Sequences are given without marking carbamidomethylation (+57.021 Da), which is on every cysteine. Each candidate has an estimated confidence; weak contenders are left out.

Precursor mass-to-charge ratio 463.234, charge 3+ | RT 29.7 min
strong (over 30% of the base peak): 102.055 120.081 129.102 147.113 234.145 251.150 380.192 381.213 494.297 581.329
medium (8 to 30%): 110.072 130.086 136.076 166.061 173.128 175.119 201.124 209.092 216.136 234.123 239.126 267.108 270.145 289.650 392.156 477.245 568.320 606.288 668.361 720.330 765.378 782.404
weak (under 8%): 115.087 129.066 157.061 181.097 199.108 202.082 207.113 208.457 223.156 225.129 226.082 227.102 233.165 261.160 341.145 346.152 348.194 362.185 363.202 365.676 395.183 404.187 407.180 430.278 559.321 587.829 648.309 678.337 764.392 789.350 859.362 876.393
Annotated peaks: [(102.055, "imm E"), (110.072, "imm H"), (120.081, "imm F"), (129.102, "y1-18"), (130.086, "y1-17"), (147.113, "y1"), (173.128, "int(SL-28)"), (199.108, "int(EP-28)"), (201.124, "int(SL)"), (202.082, "int(NS)"), (209.092, "int(EP-18)"), (216.136, "y2-18"), (223.156, "a2"), (227.102, "int(EP)"), (233.165, "int(LF-28)"), (234.145, "y2"), (239.126, "b4^2"), (251.150, "b2"), (261.160, "int(LF)"), (267.108, "int(HE)"), (341.145, "int(PEN)"), (348.194, "int(SLF)"), (362.185, "b3-18"), (363.202, "y3-18"), (380.192, "b3"), (381.213, "y3"), (395.183, "b7-18^2"), (404.187, "b7^2"), (477.245, "b4"), (494.297, "y4"), (581.329, "y5"), (606.288, "b5"), (668.361, "y6"), (720.330, "b6"), (764.392, "y7-18"), (765.378, "y7-17"), (782.404, "y7"), (789.350, "b7-18")]
Candidates, best first:
1) LHEPENSSLFSK | secure
Modified residues: none
Monoisotopic mass: 1386.6779 Da
Cleavages seen: 10 of 11
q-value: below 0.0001
Order taken from the database: L1-H2

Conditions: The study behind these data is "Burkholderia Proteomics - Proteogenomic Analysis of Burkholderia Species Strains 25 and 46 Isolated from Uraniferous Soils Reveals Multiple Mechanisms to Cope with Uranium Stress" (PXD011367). Species: Burkholderia sp. H5.7(2011). Two Burkholderia strains isolated from uranium-contaminated soil were grown in microcosms with or without uranyl nitrate to study how they cope with uranium stress. Cell proteomes from treated and untreated cultures at day 1, the time of maximum uranium depletion, were compared by label-free shotgun proteomics alongside genome sequencing. Recorded for this sample: strain: SRS-46; genome: SAMN08567954; material: cells; treatment: uranyl nitrate; dose: 1000 µM uranium; time: 1 day; medium: 4 M medium with 0.04% yeast extract. Digestion was done with trypsin. The mass spectrometer was Q Exactive.